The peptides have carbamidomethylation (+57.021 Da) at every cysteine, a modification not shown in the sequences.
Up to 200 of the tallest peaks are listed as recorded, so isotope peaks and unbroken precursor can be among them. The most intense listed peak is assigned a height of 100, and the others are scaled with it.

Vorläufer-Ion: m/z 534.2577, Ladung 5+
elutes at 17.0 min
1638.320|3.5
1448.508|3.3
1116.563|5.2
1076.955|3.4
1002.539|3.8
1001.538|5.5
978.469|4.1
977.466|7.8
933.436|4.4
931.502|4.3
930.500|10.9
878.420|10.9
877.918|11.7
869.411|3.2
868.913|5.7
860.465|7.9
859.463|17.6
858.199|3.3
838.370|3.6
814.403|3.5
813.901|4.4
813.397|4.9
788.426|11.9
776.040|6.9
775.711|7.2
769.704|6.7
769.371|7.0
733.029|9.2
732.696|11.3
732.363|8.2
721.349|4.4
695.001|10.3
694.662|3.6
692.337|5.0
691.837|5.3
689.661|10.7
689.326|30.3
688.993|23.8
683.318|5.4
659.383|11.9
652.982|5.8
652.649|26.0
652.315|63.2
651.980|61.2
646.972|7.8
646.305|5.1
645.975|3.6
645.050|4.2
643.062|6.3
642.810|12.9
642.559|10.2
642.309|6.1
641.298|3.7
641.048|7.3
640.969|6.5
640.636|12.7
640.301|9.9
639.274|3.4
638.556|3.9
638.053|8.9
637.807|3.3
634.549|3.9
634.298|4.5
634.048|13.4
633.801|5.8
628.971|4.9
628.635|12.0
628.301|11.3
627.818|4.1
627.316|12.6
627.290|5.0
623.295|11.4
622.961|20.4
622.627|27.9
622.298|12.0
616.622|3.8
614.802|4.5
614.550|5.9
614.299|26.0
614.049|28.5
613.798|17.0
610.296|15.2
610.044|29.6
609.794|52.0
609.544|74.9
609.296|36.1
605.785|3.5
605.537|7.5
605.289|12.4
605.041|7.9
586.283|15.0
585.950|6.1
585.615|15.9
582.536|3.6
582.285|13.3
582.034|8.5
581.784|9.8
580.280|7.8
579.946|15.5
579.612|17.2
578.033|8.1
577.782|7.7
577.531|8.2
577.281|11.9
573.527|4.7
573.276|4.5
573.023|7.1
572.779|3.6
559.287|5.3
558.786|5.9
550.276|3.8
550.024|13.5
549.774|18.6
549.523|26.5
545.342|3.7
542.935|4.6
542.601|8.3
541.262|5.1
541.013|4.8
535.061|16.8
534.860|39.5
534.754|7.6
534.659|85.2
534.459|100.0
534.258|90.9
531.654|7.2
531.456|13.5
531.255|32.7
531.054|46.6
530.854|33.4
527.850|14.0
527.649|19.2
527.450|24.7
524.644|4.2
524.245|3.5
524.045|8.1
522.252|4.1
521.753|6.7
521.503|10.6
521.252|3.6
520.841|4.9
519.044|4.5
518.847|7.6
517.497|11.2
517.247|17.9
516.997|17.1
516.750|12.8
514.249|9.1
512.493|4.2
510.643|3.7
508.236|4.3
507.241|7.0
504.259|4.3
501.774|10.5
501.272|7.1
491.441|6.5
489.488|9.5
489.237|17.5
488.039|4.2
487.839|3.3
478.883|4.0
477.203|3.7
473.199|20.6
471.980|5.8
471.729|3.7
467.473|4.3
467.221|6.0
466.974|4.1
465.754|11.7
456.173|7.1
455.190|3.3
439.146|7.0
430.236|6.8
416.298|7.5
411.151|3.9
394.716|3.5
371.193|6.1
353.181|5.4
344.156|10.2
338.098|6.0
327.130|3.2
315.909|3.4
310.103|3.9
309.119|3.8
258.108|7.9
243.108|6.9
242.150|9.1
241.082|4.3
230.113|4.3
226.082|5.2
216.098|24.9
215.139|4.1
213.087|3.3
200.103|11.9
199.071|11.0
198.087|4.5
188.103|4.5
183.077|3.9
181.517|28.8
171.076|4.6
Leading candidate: TNQELQAQEDKEHDAAAENERLK
Match confidence: very strong, 99%
Chemical formula: C108H175N35O44 | Calculated mass: 2666.2532 Da | Precursor error: -0.4 ppm | Matched intensity: 45% | Backbone bonds with an ion: 19 of 22 | Neutral mass: 2666.252 Da | Residues whose order the peaks leave open: T1-N2, R21-K23
Assignments:
534.459 parent^5 isotope
534.258 parent^5
534.659 parent^5 2nd isotope
652.315 y_17^3 isotope
651.980 y_17^3
531.054 parent-NH3^5 isotope
534.860 parent^5 3rd isotope
530.854 parent-NH3^5
531.255 parent-NH3^5 2nd isotope
652.649 y_17^3 2nd isotope
216.098 b_2
473.199 b_4
859.463 y_7
585.615 y_15^3
586.283 b_5
531.456 parent-NH3^5 3rd isotope
627.316 y_11^2
628.635 y_16^3 isotope
659.383 y_5
788.426 y_6
465.754 y_8^2
877.918 y_15^2
628.301 y_16^3
732.696 y_19^3 isotope
199.071 b_2-NH3
930.500 y_8
878.420 y_15^2 isotope
344.156 b_3
733.029 y_19^3 2nd isotope
542.601 y_14^3
732.363 y_19^3
258.108 DAA internal
860.465 y_7 isotope
977.466 y_17^2
416.298 y_3
501.272 y_9^2
456.173 b_4-NH3
430.236 y_7^2
371.193 QEL internal
585.950 y_15^3 isotope
558.786 y_10^2
652.982 y_17^3 3rd isotope
868.913 y_15-H2O^2
1001.538 y_9
683.318 y_12-NH3^2
353.181 QEL-H2O internal
691.837 y_12^2
559.287 y_10^2 isotope
1116.563 y_10
627.290 b_17^3
692.337 y_12^2 isotope
628.971 y_16^3 2nd isotope
813.397 y_14^2
542.935 y_14^3 isotope
188.103 a_2
198.087 b_2-H2O
813.901 y_14^2 isotope
933.436 y_16-NH3^2
504.259 y_13^3
931.502 y_8 isotope
627.818 y_11^2 isotope
1002.539 y_9 isotope
545.342 y_4
694.662 y_18^3
814.403 y_14^2 2nd isotope
394.716 y_6^2
455.190 b_4-H2O
327.130 b_3-NH3
869.411 y_15-H2O^2 isotope

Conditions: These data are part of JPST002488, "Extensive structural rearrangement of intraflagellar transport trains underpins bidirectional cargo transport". Material from Chlamydomonas reinhardtii was analysed. Sample conditions: strain: CC-4422 (dhc1b-3, mt+); genotype: dhc1b-3 temperature-sensitive dynein-2 heavy chain mutant; material: cilia; treatment: 34 °C for 10 hours, in situ DSSO cross-linking; medium: Tris-acetate-phosphate (TAP); extract: DSSO cross-linked peptides, size exclusion chromatography fraction; fraction: SEC C4. The digest was prepared with trypsin. Instrument for these spectra: Orbitrap Eclipse.